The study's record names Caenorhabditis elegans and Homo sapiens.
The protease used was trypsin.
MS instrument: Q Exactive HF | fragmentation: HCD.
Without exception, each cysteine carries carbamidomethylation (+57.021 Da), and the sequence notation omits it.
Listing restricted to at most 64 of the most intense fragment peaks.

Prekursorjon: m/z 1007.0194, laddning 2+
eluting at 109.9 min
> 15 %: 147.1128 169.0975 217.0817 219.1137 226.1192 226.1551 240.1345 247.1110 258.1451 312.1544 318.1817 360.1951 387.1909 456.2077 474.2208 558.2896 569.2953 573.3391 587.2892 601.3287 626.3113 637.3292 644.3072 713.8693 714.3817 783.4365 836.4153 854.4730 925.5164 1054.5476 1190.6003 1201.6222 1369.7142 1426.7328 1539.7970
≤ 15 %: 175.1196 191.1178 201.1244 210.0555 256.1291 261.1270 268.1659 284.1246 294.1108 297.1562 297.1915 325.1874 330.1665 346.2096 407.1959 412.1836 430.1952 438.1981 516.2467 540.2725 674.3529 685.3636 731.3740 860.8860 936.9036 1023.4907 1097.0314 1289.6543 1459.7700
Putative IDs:
1) DTLGSLGPAFEAAPKPDAQK (0.99)
Mods: none
Molecular formula: C89H141N23O30
Precursor mass error: +1.4 ppm
Bonds covered: 14 of 19
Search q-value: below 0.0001
Protein: Kettin homolog (ketn-1, V6CLP5)
Protein positions: 4218-4237
Organism: Caenorhabditis elegans
Measured neutral mass: 2012.024 Da
Order not shown by the fragments: D1-T2, P8-A9, P14-K15, P16-D17, A18-Q19
Identified fragments: 147.1128 -> y1; 346.2096 -> y3; 558.2896 -> y5; 783.4365 -> y7; 854.4730 -> y8; 925.5164 -> y9; 1054.5476 -> y10; 1201.6222 -> y11; 1369.7142 -> y13; 685.3636 -> y13(2+); 1426.7328 -> y14; 713.8693 -> y14(2+); 217.0817 -> b2; 330.1665 -> b3; 387.1909 -> b4; 474.2208 -> b5; 258.1451 -> y2-NH3; 540.2725 -> y5-H2O; 312.1544 -> b3-H2O; 456.2077 -> b5-H2O; 569.2953 -> b6-H2O; 626.3113 -> b7-H2O; 169.0975 -> int PA; 191.1178 -> int AF-CO; 201.1244 -> int SL; 219.1137 -> int AF; 226.1192 -> int GPA; 226.1551 -> int PK; 240.1345 -> int AAP; 268.1659 -> int LGP; 284.1246 -> int PDA; 297.1915 -> int APK; 412.1836 -> int PDAQ; 516.2467 -> int PAFEA; 637.3292 -> int PKPDAQ